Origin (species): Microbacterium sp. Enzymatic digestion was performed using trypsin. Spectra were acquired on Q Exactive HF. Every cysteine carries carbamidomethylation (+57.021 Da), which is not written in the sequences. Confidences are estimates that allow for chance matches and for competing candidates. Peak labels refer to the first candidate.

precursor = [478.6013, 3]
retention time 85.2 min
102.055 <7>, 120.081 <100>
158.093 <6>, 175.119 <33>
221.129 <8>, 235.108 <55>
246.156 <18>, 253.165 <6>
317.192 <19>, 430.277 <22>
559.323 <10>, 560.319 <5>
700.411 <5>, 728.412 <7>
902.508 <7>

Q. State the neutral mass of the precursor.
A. Neutral mass = 3 × (m/z − 1.00728) = 1432.782 Da.

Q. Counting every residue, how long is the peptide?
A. Number of residues: 12.

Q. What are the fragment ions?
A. {"imm. E": 102.055, "imm. F": 120.081, "y1-NH3": 158.093, "y1": 175.119, "a2": 235.108, "y2": 246.156, "y3": 317.192, "y4": 430.277, "y5": 559.323, "a6": 700.411, "b6": 728.412, "y8": 902.508}

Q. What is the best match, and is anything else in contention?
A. DFLRPVFELAAR
Estimated confidence: 0.99
Also possible: none found

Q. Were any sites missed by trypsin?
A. The peptide contains none.

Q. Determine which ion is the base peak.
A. Ion imm. F is the peak at m/z 120.081: the immonium ion of phenylalanine.

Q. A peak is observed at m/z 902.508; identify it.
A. The peak at m/z 902.508 is the ion y8, which here means the last 8 residues (PVFELAAR), charge 1+.